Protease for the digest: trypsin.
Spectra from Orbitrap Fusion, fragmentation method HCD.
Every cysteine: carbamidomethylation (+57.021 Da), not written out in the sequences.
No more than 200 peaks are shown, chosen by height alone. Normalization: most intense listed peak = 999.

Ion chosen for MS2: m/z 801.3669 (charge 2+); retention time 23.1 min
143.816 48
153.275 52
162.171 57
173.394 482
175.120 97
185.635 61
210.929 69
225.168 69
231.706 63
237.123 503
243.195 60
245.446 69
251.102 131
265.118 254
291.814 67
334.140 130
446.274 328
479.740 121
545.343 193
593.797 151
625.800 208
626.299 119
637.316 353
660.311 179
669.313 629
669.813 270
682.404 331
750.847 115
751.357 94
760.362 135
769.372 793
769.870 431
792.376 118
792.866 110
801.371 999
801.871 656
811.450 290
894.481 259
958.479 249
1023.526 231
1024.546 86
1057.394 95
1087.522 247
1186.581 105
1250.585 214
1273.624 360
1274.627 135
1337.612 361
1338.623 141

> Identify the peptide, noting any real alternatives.
TYSYEM(ox)EHVSAIR
ID confidence: 99%

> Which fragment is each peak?
- y1, 175.120
- a2, 237.123
- internal YS, 251.102
- b2, 265.118
- b3-H2O, 334.140
- y4, 446.274
- y8^2, 479.740
- y5, 545.343
- y10-CH4SO^2, 593.797
- y10^2, 625.800
- y10^2 iso1, 626.299
- y11-CH4SO^2, 637.316
- y11-H2O^2, 660.311
- y11^2, 669.313
- y11^2 iso1, 669.813
- y6, 682.404
- y12^2, 750.847
- parent-CH4SO^2, 769.372
- parent-CH4SO^2 iso1, 769.870
- parent-H2O^2, 792.376
- parent-NH3^2, 792.866
- parent^2, 801.371
- parent^2 iso1, 801.871
- y7, 811.450
- y8-CH4SO, 894.481
- y8, 958.479
- y9-CH4SO, 1023.526
- b8, 1057.394
- y9, 1087.522
- y10-CH4SO, 1186.581
- y10, 1250.585
- y11-CH4SO, 1273.624
- y11-CH4SO iso1, 1274.627
- y11, 1337.612
- y11 iso1, 1338.623

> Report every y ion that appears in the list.
y1, y4, y5, y6, y7, y8, y9, y10, y11 and y12.